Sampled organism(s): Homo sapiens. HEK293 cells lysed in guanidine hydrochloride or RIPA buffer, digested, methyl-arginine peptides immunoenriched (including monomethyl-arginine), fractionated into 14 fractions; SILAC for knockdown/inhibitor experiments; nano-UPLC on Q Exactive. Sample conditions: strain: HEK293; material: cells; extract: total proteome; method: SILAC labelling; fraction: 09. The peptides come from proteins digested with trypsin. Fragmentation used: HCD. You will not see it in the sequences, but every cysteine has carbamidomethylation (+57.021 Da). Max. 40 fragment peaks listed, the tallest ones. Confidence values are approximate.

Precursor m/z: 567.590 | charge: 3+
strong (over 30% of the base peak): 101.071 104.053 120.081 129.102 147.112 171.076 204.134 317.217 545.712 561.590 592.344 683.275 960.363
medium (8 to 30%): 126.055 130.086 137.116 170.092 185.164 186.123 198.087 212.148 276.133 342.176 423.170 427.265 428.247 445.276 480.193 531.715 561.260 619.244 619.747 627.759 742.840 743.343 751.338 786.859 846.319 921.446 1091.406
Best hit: QSSSSRDDNMFQIGK at M+1
Match confidence: low, 50%
Other contenders: QSSSSRDDN[Deamidated]MFQIGK - very low, 30%; Q[Deamidated]SSSSRDDNMFQIGK - very low, 10%
Protein match: Activated RNA polymerase II transcriptional coactivator p15 (SUB1, P53999) | Protein's organism: Homo sapiens | Neutral mass: 1699.748 Da (M+1 peak)
Identified fragments for the first candidate:
ion	m/z
a1	101.071
immonium M	104.053
immonium F	120.081
y1-H2O	129.102
y1-NH3	130.086
y1	147.112
y2-H2O	186.123
b2-H2O	198.087
y2	204.134
internal FQ	276.133
y3	317.217
b8-H2O++	423.170
y4-H2O	427.265
y4-NH3	428.247
y4	445.276
b9-H2O++	480.193
b10-H2O++	545.712
parent-H2O+++	561.260
parent-NH3+++	561.590
y5	592.344
b11-H2O++	619.244
b11-H2O++ isotope	619.747
b12-H2O++	683.275
y13++	742.840
y13++ isotope	743.343
b8-NH3	846.319
b9-NH3	960.363
b10-NH3	1091.406